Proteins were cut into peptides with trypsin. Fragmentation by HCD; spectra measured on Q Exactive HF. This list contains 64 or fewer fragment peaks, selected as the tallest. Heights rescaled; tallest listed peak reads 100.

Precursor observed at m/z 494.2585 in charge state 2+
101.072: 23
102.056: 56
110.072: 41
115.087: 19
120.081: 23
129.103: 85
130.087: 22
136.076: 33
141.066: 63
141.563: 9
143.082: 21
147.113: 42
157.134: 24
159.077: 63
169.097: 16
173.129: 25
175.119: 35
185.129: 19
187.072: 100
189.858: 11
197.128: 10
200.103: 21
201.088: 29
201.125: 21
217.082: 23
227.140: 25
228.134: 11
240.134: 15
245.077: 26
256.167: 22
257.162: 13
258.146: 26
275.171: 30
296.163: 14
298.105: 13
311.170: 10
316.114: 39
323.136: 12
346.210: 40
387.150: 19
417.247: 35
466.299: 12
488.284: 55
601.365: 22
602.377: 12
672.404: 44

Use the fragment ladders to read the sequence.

The precursor, m/z 494.2585 with charge state 2+, has neutral mass 986.502 Da.

y ions read from the C-terminal end; the starting point is water plus a proton (19.018):
y1 147.113: +128.095 = K
y2 275.171: +128.058 = Q
y3 346.210: +71.039 = A
y4 417.247: +71.037 = A
y5 488.284: +71.037 = A
y6 601.365: +113.081 = L/I
y7 672.404: +71.039 = A
Between the last y ion and the whole peptide (MH+): 315.11 = perhaps E + W (order unknown)

Take a proton (1.007) as the start and read the b series from the N-terminus:
b? 187.072: +186.065 = perhaps W, or A + D, or E + G (order unknown)
b? 316.114: +129.042 = E
b? 387.150: +71.036 = A

Reading, N- to C-terminus: [186.065 Da]EALAAAQK (unresolved stretches are given as masses). Read L as L or I.

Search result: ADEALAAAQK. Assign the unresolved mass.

186.065 Da is AD, whose residues add up to 186.064.
Peptide mass: 986.503 Da (calculated).

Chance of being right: 0.99
Peak assignments: 147.113 = y1, 275.171 = y2, 346.210 = y3, 417.247 = y4, 488.284 = y5, 601.365 = y6, 672.404 = y7, 187.072 = b2, 316.114 = b3, 387.150 = b4, 129.103 = y1-H2O, 130.087 = y1-NH3, 257.162 = y2-H2O, 258.146 = y2-NH3, 298.105 = b3-H2O, 159.077 = a2, 115.087 = internal AA-CO, 143.082 = internal AA, 157.134 = internal AL-CO, 185.129 = internal AL, 200.103 = internal AQ, 201.088 = internal EA, 217.082 = internal DE-CO, 245.077 = internal DE, 256.167 = internal ALA, 101.072 = immonium Q, 102.056 = immonium E